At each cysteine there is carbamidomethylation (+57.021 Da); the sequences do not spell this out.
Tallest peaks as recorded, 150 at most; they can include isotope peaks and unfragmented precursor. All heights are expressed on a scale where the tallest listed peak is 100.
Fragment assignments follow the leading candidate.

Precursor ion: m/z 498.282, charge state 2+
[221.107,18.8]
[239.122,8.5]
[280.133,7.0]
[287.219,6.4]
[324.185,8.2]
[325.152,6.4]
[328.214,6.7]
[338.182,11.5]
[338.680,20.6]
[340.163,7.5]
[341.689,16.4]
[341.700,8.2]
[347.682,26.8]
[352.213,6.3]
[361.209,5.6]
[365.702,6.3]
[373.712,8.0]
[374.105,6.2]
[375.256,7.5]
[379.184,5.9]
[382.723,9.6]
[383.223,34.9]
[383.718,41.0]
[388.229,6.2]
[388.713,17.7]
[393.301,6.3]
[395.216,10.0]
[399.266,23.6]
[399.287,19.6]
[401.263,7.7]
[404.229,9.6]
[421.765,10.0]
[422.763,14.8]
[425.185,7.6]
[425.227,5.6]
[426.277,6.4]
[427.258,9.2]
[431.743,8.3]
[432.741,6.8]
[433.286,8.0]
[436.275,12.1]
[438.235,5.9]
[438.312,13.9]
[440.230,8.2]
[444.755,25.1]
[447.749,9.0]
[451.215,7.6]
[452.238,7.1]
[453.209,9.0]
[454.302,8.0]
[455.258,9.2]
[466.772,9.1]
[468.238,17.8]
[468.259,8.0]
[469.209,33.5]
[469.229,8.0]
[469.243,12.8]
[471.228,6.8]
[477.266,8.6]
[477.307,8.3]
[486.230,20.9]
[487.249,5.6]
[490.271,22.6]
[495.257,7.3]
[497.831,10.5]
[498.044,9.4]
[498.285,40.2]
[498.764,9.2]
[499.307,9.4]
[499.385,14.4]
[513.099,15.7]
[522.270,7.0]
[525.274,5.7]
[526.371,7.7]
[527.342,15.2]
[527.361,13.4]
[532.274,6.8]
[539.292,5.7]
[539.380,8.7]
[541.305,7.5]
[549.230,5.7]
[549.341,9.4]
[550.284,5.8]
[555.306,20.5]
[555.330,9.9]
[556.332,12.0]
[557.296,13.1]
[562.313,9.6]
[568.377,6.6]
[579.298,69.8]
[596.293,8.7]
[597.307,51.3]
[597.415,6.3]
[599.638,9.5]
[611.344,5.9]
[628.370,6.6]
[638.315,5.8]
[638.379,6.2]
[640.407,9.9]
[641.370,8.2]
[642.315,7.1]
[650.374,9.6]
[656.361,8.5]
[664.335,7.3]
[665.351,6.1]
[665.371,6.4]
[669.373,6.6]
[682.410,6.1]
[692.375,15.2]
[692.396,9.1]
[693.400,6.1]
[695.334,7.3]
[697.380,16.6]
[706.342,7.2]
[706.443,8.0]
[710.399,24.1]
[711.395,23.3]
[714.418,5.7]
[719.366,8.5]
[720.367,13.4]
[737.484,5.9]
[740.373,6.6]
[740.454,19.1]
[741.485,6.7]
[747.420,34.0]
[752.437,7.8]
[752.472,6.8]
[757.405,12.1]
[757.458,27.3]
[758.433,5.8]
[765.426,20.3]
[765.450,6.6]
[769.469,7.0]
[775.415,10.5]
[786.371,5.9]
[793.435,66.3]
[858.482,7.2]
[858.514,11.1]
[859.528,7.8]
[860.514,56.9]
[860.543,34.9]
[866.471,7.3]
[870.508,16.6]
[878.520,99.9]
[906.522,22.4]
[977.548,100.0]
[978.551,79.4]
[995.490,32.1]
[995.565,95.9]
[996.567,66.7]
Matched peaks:
399.266: y4
527.361: y5 +K
757.458: y7 +TE
858.482: y8 +T
340.163: b3 +HTT
469.209: b4 +E
597.307: b5 +K
347.682: b6^2 +P
793.435: b7 +V
906.522: b8 +L
221.107: b2-H2O
579.298: b5-H2O
338.680: b6-H2O^2
775.415: b7-H2O
444.755: b8-H2O^2
878.520: a8
498.285: parent^2
995.565: parent
438.312: KPVL internal
996.567: parent 13C
Likeliest peptide: HTTEKPVLA
Certainty: 99%
Mods: none
Explained intensity: 32%
Cleavages seen: 8 of 8
Residues whose order the peaks leave open: none

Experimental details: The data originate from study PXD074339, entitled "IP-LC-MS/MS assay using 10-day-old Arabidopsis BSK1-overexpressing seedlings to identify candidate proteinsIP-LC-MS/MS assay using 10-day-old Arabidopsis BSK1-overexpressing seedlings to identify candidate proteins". Species: Arabidopsis thaliana. Conditions of this sample: material: seedlings; time: 10 days; extract: anti-GFP immunoprecipitation. Proteolysis was carried out with trypsin. Which instrument and fragmentation? timsTOF Pro and CID.